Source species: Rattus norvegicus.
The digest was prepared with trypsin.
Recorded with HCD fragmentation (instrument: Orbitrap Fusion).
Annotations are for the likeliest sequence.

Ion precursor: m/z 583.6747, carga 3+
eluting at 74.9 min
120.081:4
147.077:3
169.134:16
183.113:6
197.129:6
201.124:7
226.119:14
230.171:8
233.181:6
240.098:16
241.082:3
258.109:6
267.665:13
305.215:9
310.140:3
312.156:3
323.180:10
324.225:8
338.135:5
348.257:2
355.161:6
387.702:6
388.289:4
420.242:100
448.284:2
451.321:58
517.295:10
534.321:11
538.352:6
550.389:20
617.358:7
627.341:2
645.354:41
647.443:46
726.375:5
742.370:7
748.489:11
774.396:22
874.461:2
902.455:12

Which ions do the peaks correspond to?
- 451.321: y1+ +K[TMTpro]
- 550.389: y2+ +V
- 647.443: y3+ +P
- 324.225: y3++
- 748.489: y4+ +T
- 420.242: b1+ +[TMTpro]-D
- 517.295: b2+ +P
- 645.354: b3+ +Q
- 774.396: b4+ +E
- 902.455: b5+ +Q
- 627.341: b3-H2O+
- 617.358: a3+
- 874.461: a5+
- 169.134: int PV-CO
- 183.113: int VT-H2O
- 197.129: int PV
- 201.124: int VT
- 226.119: int PQ
- 240.098: int QE-H2O
- 258.109: int QE
- 355.161: int PQE
- 305.215: tag ion

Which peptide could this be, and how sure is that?
[TMTpro]-DPQEQVTPVK[TMTpro] - 0.99

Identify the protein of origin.
Inositol 1,4,5-trisphosphate-gated calcium channel ITPR1 (Itpr1, P29994), residues 793 to 802.

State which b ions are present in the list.
b1, b2, b3, b4 and b5.